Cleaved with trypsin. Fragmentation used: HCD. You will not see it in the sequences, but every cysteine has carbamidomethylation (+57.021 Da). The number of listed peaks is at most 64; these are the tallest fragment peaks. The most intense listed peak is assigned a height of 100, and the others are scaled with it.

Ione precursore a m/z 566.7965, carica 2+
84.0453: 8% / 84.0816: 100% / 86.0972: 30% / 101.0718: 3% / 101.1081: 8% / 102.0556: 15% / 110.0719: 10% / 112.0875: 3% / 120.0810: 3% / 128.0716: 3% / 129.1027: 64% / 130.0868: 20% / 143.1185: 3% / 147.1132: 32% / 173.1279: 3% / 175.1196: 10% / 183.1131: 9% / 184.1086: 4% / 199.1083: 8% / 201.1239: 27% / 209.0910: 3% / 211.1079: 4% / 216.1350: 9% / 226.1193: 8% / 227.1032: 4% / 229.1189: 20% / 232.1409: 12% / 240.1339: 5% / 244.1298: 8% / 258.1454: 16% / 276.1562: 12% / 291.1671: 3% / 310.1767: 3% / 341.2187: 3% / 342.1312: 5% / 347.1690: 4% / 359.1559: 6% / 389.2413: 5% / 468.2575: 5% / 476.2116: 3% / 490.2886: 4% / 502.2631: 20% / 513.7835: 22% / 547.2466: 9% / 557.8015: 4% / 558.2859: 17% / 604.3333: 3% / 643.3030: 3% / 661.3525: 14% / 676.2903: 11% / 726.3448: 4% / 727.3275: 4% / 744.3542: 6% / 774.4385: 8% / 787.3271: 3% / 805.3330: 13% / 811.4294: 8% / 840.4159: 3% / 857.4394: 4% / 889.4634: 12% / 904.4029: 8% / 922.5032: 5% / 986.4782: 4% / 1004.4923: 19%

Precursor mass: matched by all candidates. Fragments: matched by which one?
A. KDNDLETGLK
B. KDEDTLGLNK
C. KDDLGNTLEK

C fits best.

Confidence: 0.99
What each peak is: 84.0816: K-17 immonium; 129.1027: y1-18; 147.1132: y1; 86.0972: L/I immonium; 130.0868: y1-17; 1004.4923: y9; 558.2859: prec-17^2; 258.1454: y2-18; 102.0556: E immonium; 661.3525: y6; 889.4634: y8; 276.1562: y2; 216.1350: a2; 101.1081: a1; 774.4385: y7; 226.1193: b2-18; 244.1298: b2; 84.0453: E-18 immonium; 359.1559: b3; 744.3542: b7; 389.2413: y3; 342.1312: b3-17; 726.3448: b7-18; 727.3275: b7-17; 986.4782: b9; 857.4394: b8; 227.1032: b2-17; 490.2886: y4; 643.3030: b6; 604.3333: y5; 840.4159: b8-17